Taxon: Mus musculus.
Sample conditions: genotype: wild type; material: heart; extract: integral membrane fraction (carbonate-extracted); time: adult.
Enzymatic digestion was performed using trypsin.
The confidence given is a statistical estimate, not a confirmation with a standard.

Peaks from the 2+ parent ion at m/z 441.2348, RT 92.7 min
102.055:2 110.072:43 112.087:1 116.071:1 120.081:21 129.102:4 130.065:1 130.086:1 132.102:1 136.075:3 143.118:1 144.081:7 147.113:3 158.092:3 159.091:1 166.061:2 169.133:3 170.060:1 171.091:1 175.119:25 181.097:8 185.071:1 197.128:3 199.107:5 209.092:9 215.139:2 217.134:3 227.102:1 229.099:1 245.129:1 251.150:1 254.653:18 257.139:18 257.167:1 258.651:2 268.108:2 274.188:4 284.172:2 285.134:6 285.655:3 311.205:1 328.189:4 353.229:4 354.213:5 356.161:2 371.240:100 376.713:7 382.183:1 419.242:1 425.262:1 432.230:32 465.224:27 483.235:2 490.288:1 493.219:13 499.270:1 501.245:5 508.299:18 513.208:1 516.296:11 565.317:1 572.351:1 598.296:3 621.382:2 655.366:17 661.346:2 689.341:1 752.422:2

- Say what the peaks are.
  - 175.119: y1 +R
- 274.188: y2 +V
- 371.240: y3 +P
- 508.299: y4 +H
- 254.653: y4^2+
- 655.366: y5 +F
- 328.189: y5^2+
- 752.422: y6 +P
- 376.713: y6^2+
- 227.102: b2 +EP
- 158.092: y1-NH3
- 353.229: y3-H2O
- 354.213: y3-NH3
- 490.288: y4-H2O
- 209.092: b2-H2O
- 356.161: b3-H2O
- 493.219: b4-H2O
- 689.341: b6-H2O
- 102.055: a1
- 199.107: a2
- 432.230: precursor-H2O^2+
- 169.133: internal-PV-CO
- 197.128: internal-PV
- 217.134: internal-PF-CO
- 245.129: internal-PF
- 257.139: internal-FH-CO
- 285.134: internal-FH
- 110.072: imm H
- 112.087: imm R-NH3
- 120.081: imm F

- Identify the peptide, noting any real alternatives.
  EPFHPVR, very high

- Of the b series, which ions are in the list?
  b2.

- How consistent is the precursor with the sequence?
  With a calculated m/z of 441.2350, the error comes to -0.6 ppm.

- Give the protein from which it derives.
  NADH dehydrogenase [ubiquinone] 1 subunit C2 (Ndufc2, Q9CQ54), residues 114 to 120.

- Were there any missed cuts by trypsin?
  No.